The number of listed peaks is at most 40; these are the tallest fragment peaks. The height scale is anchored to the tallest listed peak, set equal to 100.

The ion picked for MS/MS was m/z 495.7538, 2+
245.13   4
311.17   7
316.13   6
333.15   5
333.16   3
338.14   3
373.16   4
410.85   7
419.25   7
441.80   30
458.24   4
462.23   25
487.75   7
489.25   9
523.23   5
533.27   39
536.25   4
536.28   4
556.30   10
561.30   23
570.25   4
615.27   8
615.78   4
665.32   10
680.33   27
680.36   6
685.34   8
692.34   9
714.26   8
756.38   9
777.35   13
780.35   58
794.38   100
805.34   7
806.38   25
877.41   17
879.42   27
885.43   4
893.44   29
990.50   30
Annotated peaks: 462.23 is y(4), 561.30 is y(5), 692.34 is y(6), 806.38 is y(7), 877.41 is y(8), 990.50 is prec
First choice: IANMVDATR
Confidence in the match: very likely, 95%
PTMs: none
Formula: C40H71N13O14S
Precursor error: -3.4 ppm
Intensity explained: 21%
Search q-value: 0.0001
Organism: Caulobacter vibrioides
Stretches of unproven order: D6-R9
Apparently also in the isolation window: PVNFASAER [z=2] - 311.17 is b(3), 533.27 is y(5), 680.33 is y(6), 893.44 is y(8)

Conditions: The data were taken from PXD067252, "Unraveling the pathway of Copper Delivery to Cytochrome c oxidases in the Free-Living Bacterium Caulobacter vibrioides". The biological material was derived from Caulobacter vibrioides NA1000. Experimental condition: strain: NA1000; material: whole cells. The protease here was trypsin. Acquisition was done on timsTOF Pro.